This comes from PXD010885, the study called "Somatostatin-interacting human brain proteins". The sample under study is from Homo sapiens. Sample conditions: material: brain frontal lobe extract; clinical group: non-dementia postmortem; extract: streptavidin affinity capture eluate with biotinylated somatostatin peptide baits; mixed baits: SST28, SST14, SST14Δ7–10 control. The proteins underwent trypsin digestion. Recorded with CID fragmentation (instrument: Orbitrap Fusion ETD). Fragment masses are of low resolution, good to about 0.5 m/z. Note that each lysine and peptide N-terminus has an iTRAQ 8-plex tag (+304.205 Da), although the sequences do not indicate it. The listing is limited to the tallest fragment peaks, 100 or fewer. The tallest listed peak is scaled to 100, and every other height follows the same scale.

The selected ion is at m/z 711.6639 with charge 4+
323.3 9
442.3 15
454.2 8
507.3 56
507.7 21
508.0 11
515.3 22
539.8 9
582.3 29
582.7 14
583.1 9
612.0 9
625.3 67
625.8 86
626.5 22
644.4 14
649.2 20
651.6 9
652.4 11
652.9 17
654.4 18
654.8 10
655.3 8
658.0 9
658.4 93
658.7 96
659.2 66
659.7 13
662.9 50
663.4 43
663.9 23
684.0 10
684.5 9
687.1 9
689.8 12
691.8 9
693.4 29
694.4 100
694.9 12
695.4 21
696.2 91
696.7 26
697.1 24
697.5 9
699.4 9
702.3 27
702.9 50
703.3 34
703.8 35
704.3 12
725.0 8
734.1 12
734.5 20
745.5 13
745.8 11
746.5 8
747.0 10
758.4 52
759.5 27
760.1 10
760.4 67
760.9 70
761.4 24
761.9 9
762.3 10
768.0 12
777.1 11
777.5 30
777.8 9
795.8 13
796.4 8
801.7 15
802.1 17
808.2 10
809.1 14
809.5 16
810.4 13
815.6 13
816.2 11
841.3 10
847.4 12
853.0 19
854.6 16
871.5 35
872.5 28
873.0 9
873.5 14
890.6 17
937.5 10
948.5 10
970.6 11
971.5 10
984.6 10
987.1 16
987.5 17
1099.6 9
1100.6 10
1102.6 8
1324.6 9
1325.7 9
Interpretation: HPIKHQGLPQEVLNENLLR - very high, 99%
Monoisotopic mass: 2842.6391 Da; Share of listed intensity explained: 31%; Bonds covered: 10 of 18
Explained peaks: 658.7 -> b12^3+ | 696.2 -> b13^3+ | 625.8 -> b11^3+ | 760.9 -> b8^2+ | 758.4 -> y6 | 662.9 -> y11^2+ | 871.5 -> y7 | 777.5 -> b15^3+ | 759.5 -> y6 M+1 | 515.3 -> y4 | 987.1 -> b12^2+ | 442.3 -> b1 | 809.1 -> b9^2+ | 644.4 -> y5 | 652.4 -> b3 | 970.6 -> y8 | 937.5 -> b11^2+ | 1100.6 -> b14^2+ | 1099.6 -> y9 | 873.0 -> b10^2+ | 1324.6 -> y11